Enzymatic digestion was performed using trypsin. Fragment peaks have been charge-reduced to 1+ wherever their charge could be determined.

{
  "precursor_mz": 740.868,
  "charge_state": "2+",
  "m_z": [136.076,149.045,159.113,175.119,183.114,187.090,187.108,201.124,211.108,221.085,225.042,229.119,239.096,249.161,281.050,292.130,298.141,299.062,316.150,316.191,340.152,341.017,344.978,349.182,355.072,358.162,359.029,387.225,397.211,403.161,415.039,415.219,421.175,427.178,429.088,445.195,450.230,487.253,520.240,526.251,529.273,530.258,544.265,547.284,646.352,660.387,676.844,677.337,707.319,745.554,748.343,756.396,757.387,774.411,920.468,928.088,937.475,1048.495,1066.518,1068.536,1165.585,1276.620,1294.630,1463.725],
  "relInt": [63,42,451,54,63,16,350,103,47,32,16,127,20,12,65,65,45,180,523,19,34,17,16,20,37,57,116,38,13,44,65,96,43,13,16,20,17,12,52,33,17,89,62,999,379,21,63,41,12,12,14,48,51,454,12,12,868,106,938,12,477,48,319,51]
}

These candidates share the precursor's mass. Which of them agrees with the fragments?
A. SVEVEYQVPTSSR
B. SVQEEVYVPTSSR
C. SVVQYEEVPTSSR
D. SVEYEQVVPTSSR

Option A, SVEVEYQVPTSSR. Compare the matched b and y ions: 15 for A, 7 for B, 7 for C and 9 for D.

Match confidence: firm
Assigned peaks: [(136.076, "Y immonium"), (159.113, "a2"), (175.119, "y1"), (187.108, "b2"), (201.124, "internal VE-CO"), (211.108, "internal VE-H2O"), (229.119, "internal VE"), (292.130, "internal YQ"), (298.141, "b3-H2O"), (316.150, "b3"), (340.152, "internal EVE-H2O"), (349.182, "y3"), (358.162, "internal EVE"), (387.225, "a4"), (397.211, "b4-H2O"), (403.161, "internal EYQ-H2O"), (415.219, "b4"), (421.175, "internal EYQ"), (450.230, "y4"), (520.240, "internal VEYQ"), (526.251, "b5-H2O"), (529.273, "y5-H2O"), (530.258, "y5-NH3"), (544.265, "b5"), (547.284, "y5"), (646.352, "y6"), (707.319, "b6"), (756.396, "y7-H2O"), (757.387, "y7-NH3"), (774.411, "y7"), (937.475, "y8"), (1066.518, "y9"), (1165.585, "y10"), (1276.620, "y11-H2O"), (1294.630, "y11")]